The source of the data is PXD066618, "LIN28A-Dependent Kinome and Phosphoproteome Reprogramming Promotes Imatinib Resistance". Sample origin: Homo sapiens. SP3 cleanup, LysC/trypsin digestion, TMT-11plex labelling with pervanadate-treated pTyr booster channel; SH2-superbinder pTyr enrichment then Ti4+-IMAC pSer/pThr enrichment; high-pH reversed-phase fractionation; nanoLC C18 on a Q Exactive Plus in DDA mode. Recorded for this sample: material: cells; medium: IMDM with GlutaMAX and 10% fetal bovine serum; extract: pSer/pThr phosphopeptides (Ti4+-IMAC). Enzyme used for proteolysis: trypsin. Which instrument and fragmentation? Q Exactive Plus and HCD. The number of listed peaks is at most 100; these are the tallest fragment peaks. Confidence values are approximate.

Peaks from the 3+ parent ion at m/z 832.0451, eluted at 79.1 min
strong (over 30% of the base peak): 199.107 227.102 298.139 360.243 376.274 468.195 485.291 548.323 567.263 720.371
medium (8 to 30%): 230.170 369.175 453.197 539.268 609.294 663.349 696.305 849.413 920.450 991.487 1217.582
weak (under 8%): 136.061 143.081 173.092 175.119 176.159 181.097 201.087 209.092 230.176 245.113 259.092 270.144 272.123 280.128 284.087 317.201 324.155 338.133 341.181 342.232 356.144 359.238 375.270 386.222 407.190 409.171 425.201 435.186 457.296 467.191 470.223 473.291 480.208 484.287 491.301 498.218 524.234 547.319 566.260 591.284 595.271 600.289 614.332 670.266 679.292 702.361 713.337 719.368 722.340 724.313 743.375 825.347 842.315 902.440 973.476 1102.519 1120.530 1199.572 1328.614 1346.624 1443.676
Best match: [+229.1629]-SC[+47.9847]VEEPEPEPEAAEGDGDK[+229.1629] [fairly high, 90%]
Chemical formula: C96[13C]8H162N22[15N]2O44S
Calculated mass: 2493.1107 Da
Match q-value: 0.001
Protein match: Hepatoma-derived growth factor (HDGF, P51858)
Position in protein: 107-125
Taxon: Homo sapiens
Neutral mass: 2493.113 Da
Order taken from the database: P6-E7
Peak assignments: [(143.081, "int AA"), (173.092, "int EA-28"), (199.107, "int EP-28"), (201.087, "int EA"), (209.092, "int EP-18"), (227.102, "int EP"), (230.170, "cleaved tag"), (259.092, "int EE"), (272.123, "int EAA"), (280.128, "int PEA-18"), (298.139, "int PEA"), (317.201, "b1"), (324.155, "int PEP"), (338.133, "int EEP-18"), (356.144, "int EEP"), (369.175, "int PEAA"), (376.274, "y1"), (453.197, "int EPEP"), (468.195, "b2"), (473.291, "y2-18"), (491.301, "y2"), (498.218, "int PEAAE"), (524.234, "int PEPEA"), (539.268, "a3"), (548.323, "y3"), (567.263, "b3"), (595.271, "int PEPEAA"), (600.289, "y10-18(2+)"), (609.294, "y10(2+)"), (663.349, "y4"), (679.292, "int PEPEPE"), (696.305, "b4"), (702.361, "y5-18"), (713.337, "y12-18(2+)"), (720.371, "y5"), (722.340, "y12(2+)"), (825.347, "b5"), (849.413, "y6"), (902.440, "y7-18"), (920.450, "y7"), (973.476, "y8-18"), (991.487, "y8"), (1102.519, "y9-18"), (1120.530, "y9"), (1199.572, "y10-18"), (1217.582, "y10"), (1328.614, "y11-18"), (1346.624, "y11"), (1443.676, "y12")]